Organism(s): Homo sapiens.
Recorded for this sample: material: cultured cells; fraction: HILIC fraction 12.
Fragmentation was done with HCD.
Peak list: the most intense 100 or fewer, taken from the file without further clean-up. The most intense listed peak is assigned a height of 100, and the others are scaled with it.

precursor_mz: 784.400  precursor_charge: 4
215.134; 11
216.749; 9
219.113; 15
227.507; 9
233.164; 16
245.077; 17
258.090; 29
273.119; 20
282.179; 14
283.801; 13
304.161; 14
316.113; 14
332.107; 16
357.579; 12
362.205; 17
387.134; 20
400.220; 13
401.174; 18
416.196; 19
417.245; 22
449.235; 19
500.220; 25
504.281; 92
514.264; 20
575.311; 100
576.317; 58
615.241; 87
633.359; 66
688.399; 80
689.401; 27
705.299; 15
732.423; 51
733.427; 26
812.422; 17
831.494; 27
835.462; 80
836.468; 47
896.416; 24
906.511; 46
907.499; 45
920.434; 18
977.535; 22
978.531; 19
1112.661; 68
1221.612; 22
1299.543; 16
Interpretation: YPELQRNSAQIANLVSEDEAAFLASLER
P(correct): 90%
Calculated monoisotopic mass: 3133.5680 Da
Share of listed intensity explained: 49%
Cleavages seen: 9 of 27
Residues the ladder does not order: Y1-E17, D18-E19, E27-R28
Annotated peaks: 273.119 -> int(NSA), 304.161 -> y2, 316.113 -> int(DEA), 332.107 -> int(SED), 400.220 -> y3-NH3, 401.174 -> int(NSAQ), 417.245 -> y3, 504.281 -> y4, 575.311 -> y5, 576.317 -> y5 iso1, 688.399 -> y6, 689.401 -> y6 iso1, 835.462 -> y7, 836.468 -> y7 iso1, 906.511 -> y8, 977.535 -> y9, 978.531 -> y9 iso1, 1221.612 -> y11